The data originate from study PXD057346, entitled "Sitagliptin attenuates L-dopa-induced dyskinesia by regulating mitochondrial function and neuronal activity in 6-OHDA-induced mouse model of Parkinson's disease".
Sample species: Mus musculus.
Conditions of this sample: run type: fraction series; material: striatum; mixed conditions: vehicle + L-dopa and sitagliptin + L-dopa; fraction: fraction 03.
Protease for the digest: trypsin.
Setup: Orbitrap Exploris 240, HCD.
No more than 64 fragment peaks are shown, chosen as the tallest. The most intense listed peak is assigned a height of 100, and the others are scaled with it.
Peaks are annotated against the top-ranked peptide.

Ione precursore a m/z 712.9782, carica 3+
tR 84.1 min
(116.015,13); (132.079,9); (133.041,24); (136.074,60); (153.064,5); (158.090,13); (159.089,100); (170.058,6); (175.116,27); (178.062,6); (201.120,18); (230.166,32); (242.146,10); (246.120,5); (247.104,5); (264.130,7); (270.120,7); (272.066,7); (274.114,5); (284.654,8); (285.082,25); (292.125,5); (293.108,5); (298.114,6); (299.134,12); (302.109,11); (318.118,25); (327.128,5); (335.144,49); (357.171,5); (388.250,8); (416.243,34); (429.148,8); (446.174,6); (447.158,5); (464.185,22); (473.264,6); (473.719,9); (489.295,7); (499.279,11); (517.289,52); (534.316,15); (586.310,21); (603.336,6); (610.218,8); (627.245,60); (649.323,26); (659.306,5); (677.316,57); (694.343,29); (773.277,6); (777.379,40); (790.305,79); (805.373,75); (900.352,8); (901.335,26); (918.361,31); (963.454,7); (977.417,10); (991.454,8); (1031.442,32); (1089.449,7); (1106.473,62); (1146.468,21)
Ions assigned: 133.041 = imm(C(cam)); 136.074 = imm(Y); 158.090 = y1-NH3+; 159.089 = imm(W); 175.116 = y1+; 230.166 = cleaved tag; 242.146 = LQ internal; 264.130 = QY-CO internal; 274.114 = WD-CO internal; 292.125 = QY internal; 293.108 = YE internal; 299.134 = YY-CO internal; 302.109 = WD internal; 318.118 = y2-NH3+; 327.128 = YY internal; 335.144 = y2+; 357.171 = DLQ internal; 388.250 = a1+; 416.243 = b1+; 446.174 = y3-H2O+; 447.158 = y3-NH3+; 464.185 = y3+; 489.295 = a2+; 499.279 = b2-H2O+; 517.289 = b2+; 610.218 = y4-NH3+; 627.245 = y4+; 649.323 = a3+; 659.306 = b3-H2O+; 677.316 = b3+; 773.277 = y5-NH3+; 777.379 = a4+; 790.305 = y5+; 805.373 = b4+; 900.352 = y6-H2O+; 901.335 = y6-NH3+; 918.361 = y6+; 963.454 = a5+; 991.454 = b5+; 1031.442 = y7+; 1089.449 = b6-NH3+; 1106.473 = b6+; 1146.468 = y8+
Peptide call: [TMT6plex]-WTC[Carbamidomethyl]QWDLQYYEC[Carbamidomethyl]R
Conf.: 99%
Modifications: a TMT 6/10/11-plex tag on the N-terminus, carbamidomethylation on C3 and carbamidomethylation on C12; Elemental formula: C93[13C]4H134N23[15N]O27S2; Calculated monoisotopic mass: 2135.9396 Da; Mass error: -12.6 ppm; Backbone bonds with an ion: 12 of 12; Precursor neutral mass: 2135.913 Da; Order not shown by the fragments: none